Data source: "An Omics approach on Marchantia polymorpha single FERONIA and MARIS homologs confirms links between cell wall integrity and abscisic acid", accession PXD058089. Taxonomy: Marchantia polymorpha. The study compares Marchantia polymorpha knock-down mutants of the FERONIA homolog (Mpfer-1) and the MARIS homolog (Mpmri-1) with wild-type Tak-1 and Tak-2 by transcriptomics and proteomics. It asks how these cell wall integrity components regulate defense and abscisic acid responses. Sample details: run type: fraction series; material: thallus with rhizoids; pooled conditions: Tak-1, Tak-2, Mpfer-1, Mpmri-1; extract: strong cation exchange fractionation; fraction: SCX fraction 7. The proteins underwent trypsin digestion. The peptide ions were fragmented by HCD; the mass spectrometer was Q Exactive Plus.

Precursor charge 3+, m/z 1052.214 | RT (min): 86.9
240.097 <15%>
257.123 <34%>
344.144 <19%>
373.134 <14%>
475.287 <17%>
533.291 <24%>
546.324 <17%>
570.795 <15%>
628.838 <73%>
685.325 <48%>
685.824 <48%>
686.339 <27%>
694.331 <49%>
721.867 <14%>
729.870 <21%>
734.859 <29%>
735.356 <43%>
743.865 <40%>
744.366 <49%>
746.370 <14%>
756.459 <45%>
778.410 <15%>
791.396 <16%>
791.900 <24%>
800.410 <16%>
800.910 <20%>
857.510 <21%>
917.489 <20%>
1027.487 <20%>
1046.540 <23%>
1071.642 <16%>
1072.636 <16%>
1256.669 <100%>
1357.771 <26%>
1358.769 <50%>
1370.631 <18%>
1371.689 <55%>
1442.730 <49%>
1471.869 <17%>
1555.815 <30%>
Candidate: QQPVHSNGPVLDDVILADPEIAEAIKEEK
Confidence: probable
Competing matches: none
Formula: C138H224N36O48
Intensity explained: 75%
Bond coverage: 9 of 28
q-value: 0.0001
From protein: glutamate synthase (ferredoxin) (AXG93_3217s1470, A0A176VWF3)
Species: Marchantia polymorpha
Measured neutral mass: 3153.620 Da
Fragment assignments:
- 240.097: b2-NH3
- 257.123: b2
- 344.144: int LDD
- 533.291: y4
- 570.795: b11-NH3++
- 628.838: y11++
- 685.325: b13-H2O++
- 685.824: b13-NH3++
- 694.331: b13++
- 721.867: y13++
- 734.859: b14-H2O++
- 735.356: b14-NH3++
- 743.865: b14++
- 744.366: b14++ M+1
- 778.410: y14++
- 791.396: b15-H2O++
- 791.900: b15-NH3++
- 800.410: b15++
- 800.910: b15++ M+1
- 917.489: y8
- 1027.487: b10-NH3
- 1046.540: precursor-NH3+++
- 1256.669: y11
- 1370.631: b13-NH3
- 1371.689: y12
- 1442.730: y13
- 1555.815: y14